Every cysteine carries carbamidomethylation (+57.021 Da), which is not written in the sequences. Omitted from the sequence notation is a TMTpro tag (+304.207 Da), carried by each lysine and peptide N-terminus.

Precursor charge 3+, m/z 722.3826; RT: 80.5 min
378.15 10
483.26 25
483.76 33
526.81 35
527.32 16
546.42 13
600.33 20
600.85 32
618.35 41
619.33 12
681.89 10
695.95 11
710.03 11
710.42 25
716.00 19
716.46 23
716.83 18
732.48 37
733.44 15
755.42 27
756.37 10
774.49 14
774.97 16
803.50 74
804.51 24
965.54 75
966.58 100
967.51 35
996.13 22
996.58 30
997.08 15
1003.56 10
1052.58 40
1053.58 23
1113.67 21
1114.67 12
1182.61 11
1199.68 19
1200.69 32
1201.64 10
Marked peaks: y(6)(2+) at 378.15, y(8)(2+) at 483.76, y(9)(2+) at 526.81, b(2) at 546.42, y(10)(2+) or y(5)-18 at 600.33, y(5) at 618.35, y(5) iso1 at 619.33, y(11)(2+) at 681.89, p-18(3+) at 716.46, b(4) at 732.48, b(4) iso1 at 733.44, y(6) at 755.42, y(6) iso1 at 756.37, b(11)(2+) at 774.49, b(5) at 803.50, b(5) iso1 at 804.51, y(8) at 965.54, b(6) at 966.58, b(6) iso1 at 967.51, b(15)(2+) at 996.13, y(9) at 1052.58, y(9) iso1 at 1053.58, b(7) at 1113.67, b(7) iso1 at 1114.67, b(8)-18 or y(10)-17 at 1182.61, y(10) at 1199.68, b(8) at 1200.69, b(8) iso1 at 1201.64
Leading candidate: IQADAYFSPIHSQLDR
Confidence: 99%
Modified residues: only the fixed ones | Calculated monoisotopic mass: 2164.1238 Da | Mass error: +1.0 ppm | Share of listed intensity explained: 78% | Cleavages seen: 9 of 15 | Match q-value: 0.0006 | Order not fixed by the main ion series: I1-Q2, A3-D4, P9-I10, S12-D15

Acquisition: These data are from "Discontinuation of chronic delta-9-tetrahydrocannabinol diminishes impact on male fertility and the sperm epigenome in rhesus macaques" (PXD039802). Species sampled: Macaca mulatta. Conditions of this sample: run type: fraction series; material: seminal fluid; mixed conditions: pre-THC, moderate THC, heavy THC and post-discontinuation samples plus pooled reference. Protein digestion was performed with trypsin. The instrument in this experiment was Orbitrap Fusion. Expect fragment mass errors of up to 0.5 m/z.